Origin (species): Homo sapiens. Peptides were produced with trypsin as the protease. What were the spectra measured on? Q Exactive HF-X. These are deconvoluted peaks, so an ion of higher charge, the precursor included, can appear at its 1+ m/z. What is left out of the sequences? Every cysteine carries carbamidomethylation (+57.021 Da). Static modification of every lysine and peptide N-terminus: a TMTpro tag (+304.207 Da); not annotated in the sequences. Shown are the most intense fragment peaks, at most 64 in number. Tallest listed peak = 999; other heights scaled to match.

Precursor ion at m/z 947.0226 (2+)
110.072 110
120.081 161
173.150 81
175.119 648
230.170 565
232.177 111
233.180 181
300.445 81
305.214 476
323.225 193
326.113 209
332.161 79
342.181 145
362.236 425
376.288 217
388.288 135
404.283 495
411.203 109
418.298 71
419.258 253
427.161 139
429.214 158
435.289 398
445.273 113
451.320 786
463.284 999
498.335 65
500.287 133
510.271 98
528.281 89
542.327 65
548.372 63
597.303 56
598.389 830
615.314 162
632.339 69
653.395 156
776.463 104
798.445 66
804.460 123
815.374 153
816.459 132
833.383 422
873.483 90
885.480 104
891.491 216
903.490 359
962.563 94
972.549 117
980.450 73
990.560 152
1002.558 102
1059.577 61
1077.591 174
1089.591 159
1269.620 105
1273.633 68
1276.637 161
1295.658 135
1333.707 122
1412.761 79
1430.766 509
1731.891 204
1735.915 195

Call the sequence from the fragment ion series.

Precursor record: m/z 947.0226 | charge 2+ | neutral mass 1892.031 Da.

Series: y; read from: C-terminus; start: water plus a proton (19.018):
y1 451.320: +432.302 = K(+304.21)
y2 598.389: +147.069 = F
y(n) 816.459: +218.070 = a gap that may be A + M(+15.99), or M + S (this step gives no order)
y(n) 903.490: +87.031 = S
y(n) 1002.558: +99.068 = V
y(n) 1089.591: +87.033 = S
y(n) 1333.707: +244.116 = a gap that may be F + P, or L/I + M (this step gives no order)
y(n) 1430.766: +97.059 = P
From: last y ion; to: whole peptide (MH+); difference: 462.27 = a gap that may be A + S, or G + T, after taking off the terminal +304.21 (this step gives no order)

b series, N-terminal residue first, counted from a proton (1.007):
b1 362.236: +361.229 = G with the terminal +304.21
b2 463.284: +101.048 = T
b(n) 804.460: +341.176 = a gap, left open
b(n) 891.491: +87.031 = S
b(n) 990.560: +99.069 = V
b(n) 1077.591: +87.031 = S
b(n) 1295.658: +218.067 = a gap that may be A + M(+15.99), or M + S (this step gives no order)
MH+ less water exceeds the last b ion by 579.37, corresponding to a gap that may be F + K(+304.21) (this step gives no order)

So far the sequence reads GTP{244.116}SVS{218.067}FK, with masses in place of the unread parts.

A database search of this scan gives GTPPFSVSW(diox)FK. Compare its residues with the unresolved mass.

244.116 Da is PF, whose residues add up to 244.121.
218.067 Da is W(diox), whose residues add up to 218.069.
Its calculated mass is 1892.033 Da, and the precursor gives 1892.031.

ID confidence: 90%
Fragment ions: 451.320: y1 +K | 598.389: y2 +F | 816.459: y3 +W(diox) | 903.490: y4 +S | 1002.558: y5 +V | 1089.591: y6 +S | 1333.707: y8 +PF | 1430.766: y9 +P | 362.236: b1 +G | 463.284: b2 +T | 804.460: b5 +PPF | 891.491: b6 +S | 990.560: b7 +V | 1077.591: b8 +S | 1295.658: b9 +W(diox) | 798.445: y3-H2O | 885.480: y4-H2O | 1412.761: y9-H2O | 445.273: b2-H2O | 542.327: b3-H2O | 873.483: b6-H2O | 972.549: b7-H2O | 1059.577: b8-H2O | 435.289: a2 | 776.463: a5 | 962.563: a7 | 332.161: int. PFS | 342.181: int. PPF | 429.214: int. PPFS | 528.281: int. PPFSV | 615.314: int. PPFSVS | 120.081: imm. F | 305.214: tag ion